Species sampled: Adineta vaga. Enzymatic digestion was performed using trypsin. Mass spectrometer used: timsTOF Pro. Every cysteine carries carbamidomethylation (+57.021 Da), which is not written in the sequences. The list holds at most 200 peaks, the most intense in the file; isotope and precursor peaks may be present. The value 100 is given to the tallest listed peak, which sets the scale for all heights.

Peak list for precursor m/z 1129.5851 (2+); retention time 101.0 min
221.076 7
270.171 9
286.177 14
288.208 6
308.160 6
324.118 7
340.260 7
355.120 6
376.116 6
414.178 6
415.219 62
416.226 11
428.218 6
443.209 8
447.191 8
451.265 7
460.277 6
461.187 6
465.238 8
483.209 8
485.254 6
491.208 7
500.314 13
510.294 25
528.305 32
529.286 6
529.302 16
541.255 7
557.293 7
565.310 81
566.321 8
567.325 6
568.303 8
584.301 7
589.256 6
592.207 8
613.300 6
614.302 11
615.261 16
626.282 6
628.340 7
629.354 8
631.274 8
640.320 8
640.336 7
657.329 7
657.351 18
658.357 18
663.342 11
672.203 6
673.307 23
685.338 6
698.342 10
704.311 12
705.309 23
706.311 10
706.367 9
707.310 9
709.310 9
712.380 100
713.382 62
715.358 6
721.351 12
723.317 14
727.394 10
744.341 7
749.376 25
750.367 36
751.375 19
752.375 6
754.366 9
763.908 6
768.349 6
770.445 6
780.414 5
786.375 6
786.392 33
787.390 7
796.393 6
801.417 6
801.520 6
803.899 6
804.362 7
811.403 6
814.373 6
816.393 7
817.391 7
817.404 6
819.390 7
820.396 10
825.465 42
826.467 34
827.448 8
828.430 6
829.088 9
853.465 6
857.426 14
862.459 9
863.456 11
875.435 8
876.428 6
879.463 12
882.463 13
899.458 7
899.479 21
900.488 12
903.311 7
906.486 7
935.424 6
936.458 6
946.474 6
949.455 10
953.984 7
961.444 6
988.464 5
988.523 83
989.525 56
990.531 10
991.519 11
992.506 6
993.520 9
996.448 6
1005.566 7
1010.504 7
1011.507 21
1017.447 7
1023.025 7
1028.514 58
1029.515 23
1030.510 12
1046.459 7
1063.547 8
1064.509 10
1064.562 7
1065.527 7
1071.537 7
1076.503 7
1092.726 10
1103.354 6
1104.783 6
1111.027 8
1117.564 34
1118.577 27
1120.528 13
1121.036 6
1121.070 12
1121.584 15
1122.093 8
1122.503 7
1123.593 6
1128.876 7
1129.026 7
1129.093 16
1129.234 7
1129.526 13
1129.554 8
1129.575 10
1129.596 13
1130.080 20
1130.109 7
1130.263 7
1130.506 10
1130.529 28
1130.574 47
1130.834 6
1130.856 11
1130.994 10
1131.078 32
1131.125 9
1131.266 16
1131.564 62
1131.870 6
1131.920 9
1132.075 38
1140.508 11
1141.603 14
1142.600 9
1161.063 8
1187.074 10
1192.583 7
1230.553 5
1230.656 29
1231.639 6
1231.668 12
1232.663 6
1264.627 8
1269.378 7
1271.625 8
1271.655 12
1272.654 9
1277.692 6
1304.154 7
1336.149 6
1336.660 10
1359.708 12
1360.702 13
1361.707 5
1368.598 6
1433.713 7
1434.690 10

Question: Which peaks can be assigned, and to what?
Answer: 286.177 (b3), 288.208 (y2), 415.219 (b4), 416.226 (b4 iso1), 451.265 (y3), 510.294 (b5-H2O), 528.305 (b5), 565.310 (y4), 629.354 (a6), 657.351 (b6), 712.380 (y5), 713.382 (y5 iso1), 786.392 (b7), 787.390 (b7 iso1), 801.417 (y12(2+)), 825.465 (y6), 826.467 (y6 iso1), 857.426 (y13-NH3(2+)), 899.479 (b8), 900.488 (b8 iso1), 988.523 (y7), 989.525 (y7 iso1), 990.531 (y7 iso2), 1010.504 (b9-H2O), 1028.514 (b9), 1029.515 (b9 iso1), 1030.510 (b9 iso2), 1117.564 (y8), 1118.577 (y8 iso1), 1121.070 (p-NH3(2+)), 1123.593 (b10-H2O), 1141.603 (b10), 1142.600 (b10 iso1), 1230.656 (y9), 1231.668 (y9 iso1), 1232.663 (y9 iso2), 1359.708 (y10), 1360.702 (y10 iso1), 1361.707 (y10 iso2), 1433.713 (b12)

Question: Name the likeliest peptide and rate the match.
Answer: {"TIAEIEEIELEYLFNYIR": "high"}

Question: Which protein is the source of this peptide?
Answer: Histone RNA hairpin-binding protein RNA-binding domain-containing protein (OKA104_LOCUS1997, A0A813ZNM1, Adineta steineri), residues 288 to 305; it is shared, with other genes numbering 1.